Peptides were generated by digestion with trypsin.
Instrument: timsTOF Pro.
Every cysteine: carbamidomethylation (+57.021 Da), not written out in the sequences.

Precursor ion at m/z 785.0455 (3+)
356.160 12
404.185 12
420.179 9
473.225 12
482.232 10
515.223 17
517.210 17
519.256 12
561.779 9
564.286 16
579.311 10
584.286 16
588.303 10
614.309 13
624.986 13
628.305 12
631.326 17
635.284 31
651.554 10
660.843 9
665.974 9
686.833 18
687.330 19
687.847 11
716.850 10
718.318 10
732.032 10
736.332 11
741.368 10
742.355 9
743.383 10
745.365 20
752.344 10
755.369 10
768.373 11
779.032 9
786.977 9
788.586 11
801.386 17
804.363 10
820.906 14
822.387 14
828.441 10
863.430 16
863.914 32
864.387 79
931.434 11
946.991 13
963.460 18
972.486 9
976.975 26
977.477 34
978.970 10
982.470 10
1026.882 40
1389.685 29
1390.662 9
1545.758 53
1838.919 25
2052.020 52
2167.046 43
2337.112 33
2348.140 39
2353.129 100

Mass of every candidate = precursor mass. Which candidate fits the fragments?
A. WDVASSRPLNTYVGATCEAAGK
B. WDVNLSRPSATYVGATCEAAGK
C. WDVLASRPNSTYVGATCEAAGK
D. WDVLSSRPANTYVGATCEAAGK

B, i.e. WDVNLSRPSATYVGATCEAAGK. How many b and y ions does each candidate match? 12 for A, 16 for B, 13 for C and 12 for D.

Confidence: 99%
Peak assignments:
404.185  y8++
473.225  y10-H2O++
482.232  y10++
515.223  b4
519.256  b9-H2O++
614.309  b11++
628.305  b5
635.284  y6
686.833  b12-H2O++
687.330  b12-NH3++
718.318  y7-H2O
736.332  y7
745.365  b13++
779.032  precursor-H2O+++
863.430  y17++
864.387  y9
931.434  b17-NH3++
963.460  y10
976.975  y19++
977.477  y19++ 13C
1390.662  b12
1838.919  y18
2052.020  y20
2167.046  y21
2353.129  precursor